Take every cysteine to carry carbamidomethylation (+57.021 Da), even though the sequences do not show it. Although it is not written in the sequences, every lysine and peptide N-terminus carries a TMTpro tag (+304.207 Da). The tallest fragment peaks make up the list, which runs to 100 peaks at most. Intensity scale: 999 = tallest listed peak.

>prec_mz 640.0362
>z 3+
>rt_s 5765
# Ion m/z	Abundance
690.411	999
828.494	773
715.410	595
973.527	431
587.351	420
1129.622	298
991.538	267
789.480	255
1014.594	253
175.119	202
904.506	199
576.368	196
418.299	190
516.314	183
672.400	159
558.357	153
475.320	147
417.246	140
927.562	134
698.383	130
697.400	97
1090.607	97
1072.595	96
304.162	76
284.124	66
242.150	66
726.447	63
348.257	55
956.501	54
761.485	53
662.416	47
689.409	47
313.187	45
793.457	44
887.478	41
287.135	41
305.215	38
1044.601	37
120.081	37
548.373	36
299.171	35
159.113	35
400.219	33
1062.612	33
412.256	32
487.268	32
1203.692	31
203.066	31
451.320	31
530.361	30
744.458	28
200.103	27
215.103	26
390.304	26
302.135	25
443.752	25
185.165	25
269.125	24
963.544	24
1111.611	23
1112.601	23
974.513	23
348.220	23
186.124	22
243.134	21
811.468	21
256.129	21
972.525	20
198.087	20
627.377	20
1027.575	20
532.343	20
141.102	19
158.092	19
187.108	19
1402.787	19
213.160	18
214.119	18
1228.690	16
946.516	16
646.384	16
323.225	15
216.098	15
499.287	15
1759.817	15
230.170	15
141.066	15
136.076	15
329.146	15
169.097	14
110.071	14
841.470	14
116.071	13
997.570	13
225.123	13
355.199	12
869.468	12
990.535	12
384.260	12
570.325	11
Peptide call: LGTNVDSVLQAVIER
Match probability: 99%
Mods: only the fixed ones; Chemical formula: C77[13C]7H145N21[15N]2O27; Monoisotopic mass: 1917.0856 Da; Precursor error: +0.6 ppm; Bond coverage: 14 of 14; Precursor neutral mass: 1917.087 Da; Residues the ladder does not order: none
Fragment annotation: y1-NH3 (158.092), int(SV-CO) (159.113), int(SV-H2O) (169.097), y1 (175.119), int(VL-CO) (185.165), int(NV-CO) (186.124), int(SV) (187.108), int(TN-H2O) (198.087), int(QA) (200.103), int(DS) (203.066), int(VL) (213.160), int(NV) (214.119), int(VD) (215.103), int(TN) (216.098), int(IE-H2O) (225.123), int(LQ) (242.150), int(IE) (243.134), int(VDS-H2O) (284.124), y2-NH3 (287.135), int(QAV) (299.171), int(VDS) (302.135), y2 (304.162), tag ion (305.215), int(LQA) (313.187), int(NVD) (329.146), a1 (390.304), y3-NH3 (400.219), int(VLQA) (412.256), y3 (417.246), b1 (418.299), b2 (475.320), y4-NH3 (499.287), y4 (516.314), a3 (548.373), b3-H2O (558.357), y5-NH3 (570.325), b3 (576.368), y5 (587.351), a4 (662.416), b4-H2O (672.400), b4 (690.411), y6-H2O (697.400), y6-NH3 (698.383), y6 (715.410), a5 (761.485), b5 (789.480), y7-NH3 (811.468), y7 (828.494), b6-NH3 (887.478), b6 (904.506), y8 (927.562), a7 (963.544), b7-H2O (973.527), b7-NH3 (974.513), b7 (991.538), y9-NH3 (997.570), y9 (1014.594), a8 (1062.612), b8-H2O (1072.595), b8 (1090.607), y10-H2O (1111.611), y10-NH3 (1112.601), y10 (1129.622), b9 (1203.692), y11 (1228.690), b11 (1402.787)

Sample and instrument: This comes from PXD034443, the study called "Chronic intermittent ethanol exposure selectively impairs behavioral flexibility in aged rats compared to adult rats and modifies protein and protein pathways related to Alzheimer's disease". Sample origin: Rattus norvegicus. Recorded for this sample: material: hippocampus; time: aged (70 weeks old at start); tmt mix: ethanol gavage and water gavage rats; fraction: 7. Protein cleavage by trypsin. Spectrometer: Q Exactive HF.